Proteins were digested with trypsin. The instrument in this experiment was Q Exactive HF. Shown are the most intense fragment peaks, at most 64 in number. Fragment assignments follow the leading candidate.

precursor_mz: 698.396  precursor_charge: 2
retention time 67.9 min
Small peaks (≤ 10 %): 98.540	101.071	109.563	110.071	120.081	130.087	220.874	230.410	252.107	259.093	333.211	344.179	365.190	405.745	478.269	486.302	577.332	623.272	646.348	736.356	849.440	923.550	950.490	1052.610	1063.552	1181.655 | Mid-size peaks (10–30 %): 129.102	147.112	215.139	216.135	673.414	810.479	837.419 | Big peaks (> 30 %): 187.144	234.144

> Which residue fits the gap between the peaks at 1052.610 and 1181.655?
gap=129.045; residue=glutamate (E); residue mass=129.043

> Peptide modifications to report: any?
No reportable modification.

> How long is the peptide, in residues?
The peptide is 12 residues long.

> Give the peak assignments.
imm(H) (110.07) | y1-H2O (129.10) | y1-NH3 (130.09) | y1 (147.11) | a2 (187.14) | b2 (215.14) | y2-H2O (216.14) | y2 (234.14) | internal-HN (252.11) | internal-EE (259.09) | y3 (333.21) | b3 (344.18) | internal-LHN (365.19) | y7(2+) (405.75) | y6 (673.41) | y7 (810.48) | b7 (837.42) | y8 (923.55) | b8 (950.49) | y9 (1052.61) | y10 (1181.66)

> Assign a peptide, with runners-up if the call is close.
1) TIEELHNLLVSK | 0.99

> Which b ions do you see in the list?
b2, b3, b7 and b8.

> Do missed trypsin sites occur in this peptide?
It has none.